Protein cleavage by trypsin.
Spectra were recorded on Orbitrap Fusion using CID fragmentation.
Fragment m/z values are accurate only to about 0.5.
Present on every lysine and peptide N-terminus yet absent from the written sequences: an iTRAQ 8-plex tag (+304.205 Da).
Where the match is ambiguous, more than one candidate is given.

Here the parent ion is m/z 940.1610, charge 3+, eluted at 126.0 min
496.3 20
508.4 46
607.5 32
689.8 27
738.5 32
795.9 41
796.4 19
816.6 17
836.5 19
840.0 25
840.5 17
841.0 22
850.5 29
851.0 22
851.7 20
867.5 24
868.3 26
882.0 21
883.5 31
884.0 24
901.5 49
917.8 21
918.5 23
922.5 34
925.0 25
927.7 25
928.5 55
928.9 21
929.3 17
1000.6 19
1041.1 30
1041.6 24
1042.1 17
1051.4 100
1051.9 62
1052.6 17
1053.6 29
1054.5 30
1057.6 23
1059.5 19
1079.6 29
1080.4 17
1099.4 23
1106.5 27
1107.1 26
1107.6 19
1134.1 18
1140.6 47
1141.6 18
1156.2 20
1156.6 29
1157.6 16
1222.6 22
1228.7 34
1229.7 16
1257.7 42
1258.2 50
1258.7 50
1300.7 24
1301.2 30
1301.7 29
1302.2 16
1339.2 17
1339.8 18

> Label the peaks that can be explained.
508.4 [y2 +GK]; 607.5 [y3 +V]; 738.5 [y4 +M]; 867.5 [y5 +E]; 1053.6 [y6 +W]; 1140.6 [y7 +S]; 689.8 [y9²⁺ +TH]; 795.9 [y11²⁺ +PD]; 1059.5 [y16²⁺]; 1057.6 [b7]; 1228.7 [b9 +GN]; 840.0 [b13²⁺]; 883.5 [b14²⁺ +S]; 1041.1 [b16²⁺ +WE]; 1106.5 [b17²⁺ +M]; 1156.2 [b18²⁺ +V]; 1141.6 [y7+i]; 1229.7 [b9+i]

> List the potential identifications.
AINVLLEGNPDTHSWEMVGK, 0.99

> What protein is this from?
Ubiquitin associated protein 2-like (Ubap2l, A0A8I5ZUK2), residues 82 to 101.

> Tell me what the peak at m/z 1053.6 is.
m/z 1053.6: y6, the last 6 residues (WEMVGK), charge 1+.

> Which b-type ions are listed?
b7, b9, b13, b14, b16, b17 and b18.